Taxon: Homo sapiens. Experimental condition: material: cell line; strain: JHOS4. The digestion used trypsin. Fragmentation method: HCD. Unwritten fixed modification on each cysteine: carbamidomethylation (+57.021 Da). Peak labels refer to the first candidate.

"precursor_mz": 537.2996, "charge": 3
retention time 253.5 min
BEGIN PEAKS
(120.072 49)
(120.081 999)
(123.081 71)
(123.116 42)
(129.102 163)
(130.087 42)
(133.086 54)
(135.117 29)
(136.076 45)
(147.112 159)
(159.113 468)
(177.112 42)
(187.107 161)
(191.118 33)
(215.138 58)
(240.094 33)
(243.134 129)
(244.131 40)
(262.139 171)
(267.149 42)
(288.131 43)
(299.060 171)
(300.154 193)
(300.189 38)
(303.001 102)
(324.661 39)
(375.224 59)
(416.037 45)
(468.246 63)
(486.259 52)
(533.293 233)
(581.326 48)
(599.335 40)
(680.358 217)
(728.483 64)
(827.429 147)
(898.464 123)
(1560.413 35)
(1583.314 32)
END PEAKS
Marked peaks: Imm-F 120.081 | y1-H2O+ 129.102 | y1-NH3+ 130.087 | y1+ 147.112 | a2+ 159.113 | b2+ 187.107 | internal LE-CO 215.138 | internal LE 243.134 | y2-H2O+ 244.131 | y2+ 262.139 | y5++ 267.149 | internal LEG 300.154 | b3+ 300.189 | y3+ 375.224 | b5-H2O+ 468.246 | b5+ 486.259 | y5+ 533.293 | b6-H2O+ 581.326 | b6+ 599.335 | y6+ 680.358 | y7+ 827.429 | y8+ 898.464
Shortlist: {"SVLEGIIAFFSALDK": "very strong, 99%"}
PTMs: none | Chemical formula: C76H120N16O22 | Calculated mass: 1608.8763 Da | Precursor mass error: +0.4 ppm | Bonds covered: 11 of 14 | Source protein: Fanconi anemia group I protein (FANCI, Q9NVI1) | Protein's organism: Homo sapiens